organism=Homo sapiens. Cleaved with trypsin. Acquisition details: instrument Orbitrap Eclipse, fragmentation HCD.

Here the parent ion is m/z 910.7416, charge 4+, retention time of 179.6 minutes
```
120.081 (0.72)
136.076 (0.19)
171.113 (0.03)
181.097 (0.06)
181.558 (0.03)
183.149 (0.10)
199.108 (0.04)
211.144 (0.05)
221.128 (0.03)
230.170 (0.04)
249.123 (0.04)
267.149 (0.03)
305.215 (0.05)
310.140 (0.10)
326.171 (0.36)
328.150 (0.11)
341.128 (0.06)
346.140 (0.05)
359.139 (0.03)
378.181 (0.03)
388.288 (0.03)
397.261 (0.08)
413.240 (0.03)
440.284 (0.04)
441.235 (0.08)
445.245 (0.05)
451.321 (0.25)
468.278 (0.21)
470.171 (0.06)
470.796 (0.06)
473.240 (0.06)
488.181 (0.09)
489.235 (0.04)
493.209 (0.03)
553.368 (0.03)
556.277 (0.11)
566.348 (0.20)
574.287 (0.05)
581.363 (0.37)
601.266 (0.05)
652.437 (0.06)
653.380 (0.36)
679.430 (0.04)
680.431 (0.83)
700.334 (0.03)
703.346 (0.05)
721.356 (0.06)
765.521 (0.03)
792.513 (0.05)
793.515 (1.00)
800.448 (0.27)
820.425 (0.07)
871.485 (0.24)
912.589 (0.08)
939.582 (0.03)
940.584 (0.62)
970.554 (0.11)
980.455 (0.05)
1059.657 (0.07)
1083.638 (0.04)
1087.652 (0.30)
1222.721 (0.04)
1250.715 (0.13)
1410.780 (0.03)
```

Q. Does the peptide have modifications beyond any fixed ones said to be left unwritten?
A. Yes, report a TMTpro tag on the N-terminus, carbamidomethylation on C15 and a TMTpro tag on K25.

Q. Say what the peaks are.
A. y1 +K[TMTpro] at 451.321 | y2 +D at 566.348 | y3 +S at 653.380 | y4 +F at 800.448 | y5 +A at 871.485 | y6 +V at 970.554 | y7 +I at 1083.638 | y10 +PTE at 1410.780 | b1 +[TMTpro]-Y at 468.278 | b2 +L at 581.363 | b3 +V at 680.431 | b4 +L at 793.515 | b5 +F at 940.584 | b6 +F at 1087.652 | b7 +Y at 1250.715 | a1 at 440.284 | a2 at 553.368 | a3 at 652.437 | a4 at 765.521 | a5 at 912.589 | a6 at 1059.657 | a7 at 1222.721 | internal-VA at 171.113 | internal-PT-H2O at 181.097 | internal-PL-CO at 183.149 | internal-PT at 199.108 | internal-PL at 211.144 | internal-FT-CO at 221.128 | internal-FT at 249.123 | internal-PTE-H2O at 310.140 | internal-PLD at 326.171 | internal-PTE at 328.150 | internal-C[Carbamidomethyl]PT-H2O at 341.128 | internal-C[Carbamidomethyl]PT at 359.139 | internal-EIVA at 413.240 | internal-PTEI at 441.235 | internal-PLDF at 473.240 | internal-C[Carbamidomethyl]PTE at 488.181 | internal-YPLD at 489.235 | internal-PLDFT at 574.287 | internal-PLDFTF at 721.356 | imm F at 120.081 | imm Y at 136.076 | tag ion at 305.215

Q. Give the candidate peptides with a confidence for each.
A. [TMTpro]-YLVLFFYPLDFTFVC[Carbamidomethyl]PTEIVAFSDK[TMTpro] - near certain, 99%

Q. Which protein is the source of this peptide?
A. Thioredoxin-dependent peroxide reductase, mitochondrial (PRDX3, P30048), residues 94 to 118.

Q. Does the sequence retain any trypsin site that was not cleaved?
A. No missed cleavages.

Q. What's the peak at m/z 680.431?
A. m/z 680.431, ion b3, the first 3 residues (YLV), charge 1+.

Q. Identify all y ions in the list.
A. y1, y2, y3, y4, y5, y6, y7 and y10.